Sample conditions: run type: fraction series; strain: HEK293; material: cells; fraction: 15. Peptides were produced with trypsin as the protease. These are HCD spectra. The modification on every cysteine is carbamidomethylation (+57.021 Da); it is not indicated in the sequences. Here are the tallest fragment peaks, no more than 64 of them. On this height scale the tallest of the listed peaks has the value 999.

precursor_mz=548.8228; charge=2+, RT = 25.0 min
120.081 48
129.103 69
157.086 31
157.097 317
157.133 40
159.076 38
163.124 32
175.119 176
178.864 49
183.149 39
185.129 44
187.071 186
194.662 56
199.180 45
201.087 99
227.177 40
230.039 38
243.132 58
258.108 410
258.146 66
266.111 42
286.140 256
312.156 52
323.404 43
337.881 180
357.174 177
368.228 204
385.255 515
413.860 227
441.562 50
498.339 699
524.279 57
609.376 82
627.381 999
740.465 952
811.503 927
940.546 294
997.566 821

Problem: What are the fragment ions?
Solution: y1 +R (175.119), y3 +PL (385.255), y4 +L (498.339), y5 +E (627.381), y6 +L (740.465), y7 +A (811.503), y8 +Q[+0.9840] (940.546), y9 +G (997.566), b2 +VG (157.097), b3 +Q[+0.9840] (286.140), b4 +A (357.174), y3-NH3 (368.228), y5-H2O (609.376), a2 (129.103), a3 (258.146), internal AL-CO (157.133), internal GQ[+0.9840]-CO (159.076), internal AL (185.129), internal GQ[+0.9840] (187.071), internal Q[+0.9840]A (201.087), internal LE (243.132), internal GQ[+0.9840]A (258.108)

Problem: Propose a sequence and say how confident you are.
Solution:
1. VGQ[+0.9840]ALELPLR [near certain]

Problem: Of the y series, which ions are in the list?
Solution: y1, y3, y4, y5, y6, y7, y8 and y9.

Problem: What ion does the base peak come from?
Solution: At m/z 627.381: y5, corresponding to the last 5 residues (ELPLR), charge 1+.

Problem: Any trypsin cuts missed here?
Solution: No.